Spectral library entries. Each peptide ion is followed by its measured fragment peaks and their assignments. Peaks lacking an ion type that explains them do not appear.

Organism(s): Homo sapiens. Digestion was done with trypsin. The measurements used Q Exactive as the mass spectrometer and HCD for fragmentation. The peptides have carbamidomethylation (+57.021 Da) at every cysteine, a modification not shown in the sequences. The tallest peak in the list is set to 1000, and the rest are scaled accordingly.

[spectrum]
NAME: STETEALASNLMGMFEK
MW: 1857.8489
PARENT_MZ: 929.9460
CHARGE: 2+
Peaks
129.103=219 [y1-H2O]
147.114=96 [y1]
171.078=168 [b2-H2O]
185.129=90 [AL internal]
189.087=109 [b2]
213.089=124 [TE-H2O internal]
231.101=193 [TE internal]
258.148=90 [y2-H2O]
300.121=140 [b3-H2O]
302.138=217 [TEA internal]
401.172=156 [b4-H2O]
419.173=107 [b4]
423.225=257 [y3]
530.219=157 [b5-H2O]
554.272=171 [y4]
601.256=223 [b6-H2O]
611.291=378 [y5]
619.264=196 [b6]
714.328=150 [b7-H2O]
742.339=323 [y6]
785.364=104 [b8-H2O]
855.405=179 [y7]
969.465=248 [y8]
1056.503=753 [y9]
1127.535=1000 [y10]
1240.624=608 [y11]
1311.657=379 [y12]
1541.773=156 [y14]
Posterior probability: 99%

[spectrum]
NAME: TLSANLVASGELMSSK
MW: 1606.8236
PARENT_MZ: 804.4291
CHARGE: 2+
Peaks
129.104=452 [y1-H2O]
147.115=300 [y1]
187.146=643 [a2]
215.143=381 [b2]
234.148=191 [y2]
273.125=178 [SAN internal]
299.175=211 [ANL internal]
321.182=173 [y3]
452.221=269 [y4]
470.228=212 [b5-NH3]
565.305=184 [y5]
751.371=236 [y7]
838.413=450 [y8]
909.445=1000 [y9]
1008.510=965 [y10]
1121.587=240 [y11]
1235.641=335 [y12]
1393.735=463 [y14]
Posterior probability: 99%